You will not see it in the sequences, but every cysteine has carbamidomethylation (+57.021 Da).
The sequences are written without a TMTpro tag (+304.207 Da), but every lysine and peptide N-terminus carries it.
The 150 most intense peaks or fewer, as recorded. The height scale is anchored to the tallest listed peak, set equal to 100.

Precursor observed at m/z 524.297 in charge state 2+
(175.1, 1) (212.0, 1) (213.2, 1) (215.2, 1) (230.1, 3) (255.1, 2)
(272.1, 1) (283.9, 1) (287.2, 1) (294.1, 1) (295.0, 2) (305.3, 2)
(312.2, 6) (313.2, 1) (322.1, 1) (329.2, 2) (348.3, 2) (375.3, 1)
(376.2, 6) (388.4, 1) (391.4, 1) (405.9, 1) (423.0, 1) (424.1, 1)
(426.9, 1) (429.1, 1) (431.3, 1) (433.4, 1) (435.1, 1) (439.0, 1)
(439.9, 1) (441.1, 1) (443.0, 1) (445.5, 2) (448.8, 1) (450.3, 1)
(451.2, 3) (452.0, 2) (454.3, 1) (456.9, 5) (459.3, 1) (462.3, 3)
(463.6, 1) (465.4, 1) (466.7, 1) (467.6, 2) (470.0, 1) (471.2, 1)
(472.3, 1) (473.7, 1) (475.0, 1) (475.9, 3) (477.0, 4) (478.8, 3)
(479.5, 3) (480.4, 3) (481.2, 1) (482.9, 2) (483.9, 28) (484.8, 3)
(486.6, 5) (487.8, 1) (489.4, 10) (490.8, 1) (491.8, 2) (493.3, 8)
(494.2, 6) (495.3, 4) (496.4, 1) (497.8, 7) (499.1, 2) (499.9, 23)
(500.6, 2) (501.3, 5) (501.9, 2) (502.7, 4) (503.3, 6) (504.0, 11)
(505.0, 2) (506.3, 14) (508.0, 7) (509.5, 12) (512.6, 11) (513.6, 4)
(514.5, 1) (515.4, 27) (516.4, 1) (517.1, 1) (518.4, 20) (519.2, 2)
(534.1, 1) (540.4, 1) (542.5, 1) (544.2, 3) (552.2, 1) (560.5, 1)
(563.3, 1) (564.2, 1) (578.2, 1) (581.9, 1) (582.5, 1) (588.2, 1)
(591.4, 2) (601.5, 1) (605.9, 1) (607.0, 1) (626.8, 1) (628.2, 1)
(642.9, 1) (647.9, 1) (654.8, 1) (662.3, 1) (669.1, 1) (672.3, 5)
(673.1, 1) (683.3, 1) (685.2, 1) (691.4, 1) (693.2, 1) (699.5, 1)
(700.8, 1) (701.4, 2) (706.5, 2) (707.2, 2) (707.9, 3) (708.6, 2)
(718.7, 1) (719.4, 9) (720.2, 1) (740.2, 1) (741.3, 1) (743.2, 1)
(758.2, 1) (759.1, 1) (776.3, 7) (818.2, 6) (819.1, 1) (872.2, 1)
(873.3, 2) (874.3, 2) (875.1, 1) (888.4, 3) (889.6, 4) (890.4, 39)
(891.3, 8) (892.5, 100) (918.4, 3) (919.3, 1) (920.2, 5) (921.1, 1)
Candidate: AQSQGPR
Probability: 90%
Molecular formula: C37[13C]7H75N13[15N]2O14; Monoisotopic mass: 1046.5793 Da; Explained intensity: 12%; Bonds covered: 5 of 6; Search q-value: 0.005; Protein: Synaptopodin 2-like protein (SYNPO2L, Q9H987); Location: 831-837; Taxon: Homo sapiens; Precursor neutral mass: 1046.579 Da
Ions assigned: 255.1 -> y2-17 | 312.2 -> y3-17 | 329.2 -> y3 | 376.2 -> b1 | 515.4 -> parent-18^2+ | 544.2 -> y5 | 591.4 -> b3 | 672.3 -> y6 | 673.1 -> y6 isotope | 719.4 -> b4 | 720.2 -> b4 isotope | 776.3 -> b5

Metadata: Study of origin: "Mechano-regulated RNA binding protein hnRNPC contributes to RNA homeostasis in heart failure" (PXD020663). The sample was obtained from Homo sapiens. Protein cleavage by trypsin. Data were collected with CID fragmentation on Orbitrap Fusion Lumos. Expect fragment mass errors of up to 0.5 m/z.